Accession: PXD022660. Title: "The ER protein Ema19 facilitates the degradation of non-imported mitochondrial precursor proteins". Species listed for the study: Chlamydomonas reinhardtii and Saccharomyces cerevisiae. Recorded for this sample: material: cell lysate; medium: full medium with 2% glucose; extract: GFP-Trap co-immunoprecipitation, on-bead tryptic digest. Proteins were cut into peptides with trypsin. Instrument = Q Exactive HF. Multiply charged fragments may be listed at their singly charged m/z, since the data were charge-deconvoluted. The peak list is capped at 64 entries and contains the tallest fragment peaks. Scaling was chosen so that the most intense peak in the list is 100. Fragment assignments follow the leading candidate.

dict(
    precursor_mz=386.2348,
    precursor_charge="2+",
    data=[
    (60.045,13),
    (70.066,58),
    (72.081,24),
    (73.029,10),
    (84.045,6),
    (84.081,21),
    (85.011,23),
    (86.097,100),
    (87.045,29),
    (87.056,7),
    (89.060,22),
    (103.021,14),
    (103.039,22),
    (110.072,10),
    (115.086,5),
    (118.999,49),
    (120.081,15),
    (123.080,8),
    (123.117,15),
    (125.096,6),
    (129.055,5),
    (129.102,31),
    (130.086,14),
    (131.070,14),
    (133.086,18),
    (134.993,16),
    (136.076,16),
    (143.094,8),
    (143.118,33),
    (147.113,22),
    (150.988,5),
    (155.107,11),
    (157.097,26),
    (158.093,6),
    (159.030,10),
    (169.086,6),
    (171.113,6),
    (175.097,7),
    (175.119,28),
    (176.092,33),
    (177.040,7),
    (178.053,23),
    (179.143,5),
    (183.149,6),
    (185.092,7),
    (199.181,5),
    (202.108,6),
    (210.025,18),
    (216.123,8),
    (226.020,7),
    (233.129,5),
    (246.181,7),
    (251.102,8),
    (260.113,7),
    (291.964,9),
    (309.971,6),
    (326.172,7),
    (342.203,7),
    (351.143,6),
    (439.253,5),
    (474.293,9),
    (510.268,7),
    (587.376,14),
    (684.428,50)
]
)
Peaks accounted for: 60.045 is a(1) | 70.066 is imm(P) | 72.081 is imm(V) | 84.081 is imm(K-17) | 86.097 is imm(L/I) | 129.102 is y(1)-18 | 130.086 is y(1)-17 | 147.113 is y(1) | 157.097 is a(2) | 185.092 is b(2) | 246.181 is y(2) | 326.172 is internal PLD | 342.203 is internal LDL | 439.253 is internal PLDL | 474.293 is y(4) | 587.376 is y(5) | 684.428 is y(6)
Proposed peptides:
- SPLDLVK (98%)
Modifications: none | Error: +1.6 ppm | Explained intensity: 41% | Cleavages seen: 5 of 6 | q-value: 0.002 | Protein match: Oxysterol-binding protein homolog 2 (OSH2, Q12451) | Position in protein: 242-248 | Protein's organism: Saccharomyces cerevisiae | Neutral mass: 770.455 Da | Order not fixed by the main ion series: D4-L5